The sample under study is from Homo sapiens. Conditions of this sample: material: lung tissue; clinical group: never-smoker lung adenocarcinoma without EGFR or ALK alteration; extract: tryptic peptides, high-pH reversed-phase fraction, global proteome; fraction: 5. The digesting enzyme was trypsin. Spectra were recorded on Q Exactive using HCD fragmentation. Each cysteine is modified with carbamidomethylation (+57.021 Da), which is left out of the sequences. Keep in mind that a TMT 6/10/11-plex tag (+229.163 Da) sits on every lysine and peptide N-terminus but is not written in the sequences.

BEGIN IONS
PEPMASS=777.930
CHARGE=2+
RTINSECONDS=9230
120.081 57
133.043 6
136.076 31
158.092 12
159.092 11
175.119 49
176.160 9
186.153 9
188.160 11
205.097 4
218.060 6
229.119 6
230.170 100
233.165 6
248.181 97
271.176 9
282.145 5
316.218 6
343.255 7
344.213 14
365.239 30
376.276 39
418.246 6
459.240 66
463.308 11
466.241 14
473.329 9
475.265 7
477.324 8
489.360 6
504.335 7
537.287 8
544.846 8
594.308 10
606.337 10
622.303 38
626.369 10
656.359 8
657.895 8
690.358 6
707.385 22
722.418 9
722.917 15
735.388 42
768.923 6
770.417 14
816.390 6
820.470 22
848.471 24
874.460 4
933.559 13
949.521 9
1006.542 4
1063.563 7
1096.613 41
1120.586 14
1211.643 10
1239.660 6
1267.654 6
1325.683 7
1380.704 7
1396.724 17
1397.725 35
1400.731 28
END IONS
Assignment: NDYIITGGGFLR
Match confidence: very high, 99%
Lower-ranked matches: n/a
Share of listed intensity explained: 57%
Bond coverage: 11 of 11
Source protein: Protein mono-ADP-ribosyltransferase PARP14 (PARP14, Q460N5)
Position in protein: 1283-1294
Measured neutral mass: 1553.845 Da
Order taken from the database: none
Assignments:
175.119 y1 +R
606.337 y6
707.385 y7 +T
820.470 y8 +I
933.559 y9 +I
1096.613 y10 +Y
1211.643 y11 +D
344.213 b1 +N
459.240 b2 +D
622.303 b3 +Y
735.388 b4 +I
848.471 b5 +I
949.521 b6 +T
1006.542 b7 +G
1063.563 b8 +G
1120.586 b9 +G
1267.654 b10 +F
158.092 y1-NH3
271.176 y2-NH3
418.246 y3-NH3
475.265 y4-NH3
690.358 y7-NH3
316.218 a1
594.308 a3
1239.660 a10
768.923 p-H2O^2+
205.097 GF internal
120.081 immonium F
136.076 immonium Y
230.170 tag ion